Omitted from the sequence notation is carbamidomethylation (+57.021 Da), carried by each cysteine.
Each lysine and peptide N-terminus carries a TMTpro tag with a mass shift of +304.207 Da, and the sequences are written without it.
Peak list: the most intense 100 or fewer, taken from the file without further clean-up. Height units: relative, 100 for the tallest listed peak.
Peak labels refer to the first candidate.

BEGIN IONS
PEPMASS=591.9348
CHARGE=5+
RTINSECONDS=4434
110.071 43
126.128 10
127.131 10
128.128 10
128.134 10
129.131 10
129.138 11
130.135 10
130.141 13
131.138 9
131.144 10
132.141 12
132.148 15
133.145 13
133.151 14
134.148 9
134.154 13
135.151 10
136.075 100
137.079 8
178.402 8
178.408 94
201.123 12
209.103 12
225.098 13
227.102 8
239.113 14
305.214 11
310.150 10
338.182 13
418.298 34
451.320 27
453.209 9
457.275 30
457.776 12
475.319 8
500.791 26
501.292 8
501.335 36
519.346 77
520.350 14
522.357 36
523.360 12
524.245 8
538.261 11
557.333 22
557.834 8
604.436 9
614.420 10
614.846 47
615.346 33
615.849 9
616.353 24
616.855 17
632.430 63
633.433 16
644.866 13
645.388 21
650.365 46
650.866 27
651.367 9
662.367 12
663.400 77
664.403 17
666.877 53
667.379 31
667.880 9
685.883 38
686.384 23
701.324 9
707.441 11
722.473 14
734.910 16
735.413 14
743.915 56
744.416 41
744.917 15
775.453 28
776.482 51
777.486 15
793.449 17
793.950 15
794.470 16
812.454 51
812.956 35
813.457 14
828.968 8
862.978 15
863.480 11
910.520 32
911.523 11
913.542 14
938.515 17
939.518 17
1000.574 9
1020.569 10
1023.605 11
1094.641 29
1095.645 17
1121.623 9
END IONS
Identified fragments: 110.071 is immonium H; 126.128 is reporter; 127.131 is reporter; 128.128 is reporter; 128.134 is reporter; 129.131 is reporter; 129.138 is reporter; 130.135 is reporter; 130.141 is reporter; 131.138 is reporter; 131.144 is reporter; 132.141 is reporter; 132.148 is reporter; 133.145 is reporter; 133.151 is reporter; 134.148 is reporter; 134.154 is reporter; 135.151 is reporter; 136.075 is immonium Y; 137.079 is immonium Y iso1; 201.123 is internal LS; 209.103 is internal AH; 225.098 is internal SH; 239.113 is internal HT; 305.214 is intact tag; 310.150 is internal AHT; 338.182 is internal LSH; 418.298 is b1; 451.320 is y1; 453.209 is internal DLSH; 457.275 is y5^2; 457.776 is y5^2 iso1; 500.791 is y6^2; 501.292 is y6^2 iso1; 501.335 is b2-H2O; 519.346 is b2; 520.350 is b2 iso1; 557.333 is y7^2; 557.834 is y7^2 iso1; 604.436 is a3; 614.420 is b3-H2O; 614.846 is y8^2; 615.346 is y8^2 iso1; 615.849 is y8^2 iso2; 632.430 is b3; 633.433 is b3 iso1; 645.388 is y3-H2O; 650.365 is y9^2; 650.866 is y9^2 iso1; 651.367 is y9^2 iso2; 663.400 is y3; 664.403 is y3 iso1; 666.877 is b9^2; 667.379 is b9^2 iso1; 667.880 is b9^2 iso2; 685.883 is y10^2; 686.384 is y10^2 iso1; 734.910 is b11-H2O^2; 735.413 is b11-H2O^2 iso1; 743.915 is b11^2; 744.416 is b11^2 iso1; 744.917 is b11^2 iso2; 776.482 is y4; 777.486 is y4 iso1; 793.449 is b12^2; 793.950 is b12^2 iso1; 812.454 is y13^2; 812.956 is y13^2 iso1; 813.457 is y13^2 iso2; 828.968 is b13^2; 862.978 is y14^2; 863.480 is y14^2 iso1; 910.520 is b5; 911.523 is b5 iso1; 913.542 is y5; 1000.574 is y6; 1023.605 is b6; 1094.641 is b7; 1095.645 is b7 iso1
First choice: LTLYDIAHTPGVAADLSHIET[-18.0106]K
Match probability: 0.65
Alternative assignments: LTLYDIAHTPGVAADLSHIE[-18.0106]TK (prob. 0.20)
Observed mass: 2954.638 Da

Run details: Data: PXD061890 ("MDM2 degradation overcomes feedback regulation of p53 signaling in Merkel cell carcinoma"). The sample was obtained from Homo sapiens. The protein sample was treated with trypsin for digestion. The mass spectrometer used was Orbitrap Fusion Lumos, with HCD as the fragmentation method.